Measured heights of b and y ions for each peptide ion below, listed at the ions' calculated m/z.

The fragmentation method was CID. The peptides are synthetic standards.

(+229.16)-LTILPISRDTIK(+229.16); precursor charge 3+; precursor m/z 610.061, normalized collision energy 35
(343.2543,0.20) <b1+>; (376.2757,0.39) <y1+>; (431.2714,0.02) <y5++>; (444.3019,0.14) <b2+>
(474.7874,0.05) <y6++>; (489.3598,0.18) <y2+>; (557.3860,0.34) <b3+>; (562.3737,0.16) <b8++>
(579.8558,0.29) <y8++>; (590.4075,0.45) <y3+>; (619.8871,0.30) <b9++>; (636.3979,0.18) <y9++>
(670.4701,0.84) <b4+>; (692.9399,0.21) <y10++>; (705.4344,0.32) <y4+>; (726.9530,0.16) <b11++>
(743.4637,1.00) <y11++>; (767.5228,0.02) <b5+>; (880.6069,0.12) <b6+>; (948.5676,0.02) <y6+>
(967.6389,0.04) <b7+>; (1158.7043,0.11) <y8+>

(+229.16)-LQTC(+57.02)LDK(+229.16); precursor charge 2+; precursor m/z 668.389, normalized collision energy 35
(343.2543,0.29) <b1+>; (376.2757,0.97) <y1+>; (433.2362,0.04) <y5++>; (471.3128,0.25) <b2+>
(491.3027,0.13) <y2+>; (497.2655,0.03) <y6++>; (572.3605,0.13) <b3+>; (604.3867,0.14) <y3+>
(732.3912,0.14) <b4+>; (764.4174,0.23) <y4+>; (845.4752,0.10) <b5+>; (865.4651,0.26) <y5+>
(960.5022,1.00) <b6+>; (993.5236,0.20) <y6+>

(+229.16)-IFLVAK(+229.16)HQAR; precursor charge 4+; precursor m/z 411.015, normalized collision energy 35
(175.1190,0.10) <y1+>; (246.1561,0.10) <y2+>; (256.1404,0.24) <y4++>; (290.1820,0.07) <y5+++>
(313.8611,0.15) <y6+++>; (343.2543,0.11) <b1+>; (346.8839,0.23) <y7+++>; (374.2146,0.29) <y3+>
(384.5785,0.10) <y8+++>; (423.2812,0.16) <b7+++>; (433.6013,0.05) <y9+++>; (434.7693,0.41) <y5++>
(465.9674,0.20) <b8+++>; (470.2879,1.00) <y6++>; (489.6465,0.10) <b9+++>; (490.3227,0.48) <b2+>
(511.2736,0.33) <y4+>; (519.8221,0.68) <y7++>; (565.8887,0.75) <b6++>; (576.3641,0.09) <y8++>
(603.4067,0.56) <b3+>; (634.4182,0.03) <b7++>; (649.8984,0.05) <y9++>; (702.4752,0.14) <b4+>
(773.5123,0.02) <b5+>

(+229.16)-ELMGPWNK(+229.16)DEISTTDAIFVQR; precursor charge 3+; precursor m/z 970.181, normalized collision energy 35
(303.1775,0.02) <y2+>; (359.2128,0.12) <b1+>; (367.2214,0.01) <y6++>; (402.2459,0.02) <y3+>
(472.2969,0.18) <b2+>; (475.2587,0.04) <y8++>; (525.7825,0.01) <y9++>; (549.3143,0.10) <y4+>
(603.3373,0.22) <b3+>; (625.8406,0.02) <y11++>; (660.3588,0.10) <b4+>; (662.3984,0.04) <y5+>
(690.3619,0.02) <y12++>; (707.8995,0.10) <b8++>; (733.4355,0.66) <y6+>; (747.8754,0.02) <y13++>
(757.4116,0.03) <b5+>; (765.4130,0.76) <b9++>; (829.9343,0.44) <b10++>; (848.4625,0.08) <y7+>
(886.4763,0.29) <b11++>; (926.5043,0.14) <y14++>; (929.9923,0.15) <b12++>; (943.4909,0.10) <b6+>
(949.5101,0.23) <y8+>; (980.5162,0.04) <b13++>; (983.5258,0.05) <y15++>; (1031.0400,0.04) <b14++>
(1050.5579,0.10) <y9+>; (1057.5338,0.07) <b7+>; (1076.5654,0.01) <y16++>; (1088.5535,1.00) <b15++>
(1124.0720,0.32) <b16++>; (1125.0918,0.31) <y17++>; (1137.5898,0.22) <y10+>; (1153.6025,0.41) <y18++>
(1180.6140,0.27) <b17++>; (1219.1228,0.11) <y19++>; (1250.6740,0.17) <y11+>; (1254.1483,0.11) <b18++>
(1275.6648,0.28) <y20++>; (1303.6825,0.09) <b19++>; (1367.7118,0.36) <b20++>; (1379.7166,0.28) <y12+>
(1414.7917,0.02) <b8+>; (1494.7434,0.06) <y13+>; (1529.8186,0.01) <b9+>

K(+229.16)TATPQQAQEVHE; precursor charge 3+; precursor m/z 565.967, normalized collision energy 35
(230.1601,0.01) <b2++>; (285.1194,0.09) <y2+>; (316.2025,0.04) <b4++>; (384.1878,0.07) <y3+>
(420.6960,0.04) <y7++>; (428.7581,0.05) <b6++>; (459.3128,0.07) <b2+>; (484.7253,0.06) <y8++>
(492.7874,0.10) <b7++>; (513.2303,0.09) <y4+>; (528.3060,0.12) <b8++>; (530.3500,0.10) <b3+>
(533.2516,1.00) <y9++>; (583.7755,0.13) <y10++>; (592.3353,0.09) <b9++>; (631.3976,0.43) <b4+>
(641.2889,0.09) <y5+>; (656.8566,0.10) <b10++>; (706.3907,0.25) <b11++>; (712.3260,0.17) <y6+>
(774.9202,0.06) <b12++>; (840.3846,0.09) <y7+>; (856.5090,0.02) <b6+>; (968.4432,0.05) <y8+>
(1065.4960,0.04) <y9+>

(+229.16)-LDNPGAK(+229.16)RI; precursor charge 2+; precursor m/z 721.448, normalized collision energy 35
(343.2543,0.07) <b1+>; (435.7898,0.16) <y6++>; (458.2812,0.68) <b2+>; (492.8112,1.00) <y7++>
(550.3247,0.05) <y8++>; (572.3242,0.21) <b3+>; (577.8503,0.05) <b7++>; (645.4609,0.05) <y3+>
(655.9009,0.55) <b8++>; (669.3769,0.05) <b4+>; (773.5195,0.04) <y5+>; (797.4355,0.04) <b6+>
(870.5723,0.23) <y6+>; (984.6152,0.68) <y7+>; (1099.6421,0.11) <y8+>; (1154.6934,0.02) <b7+>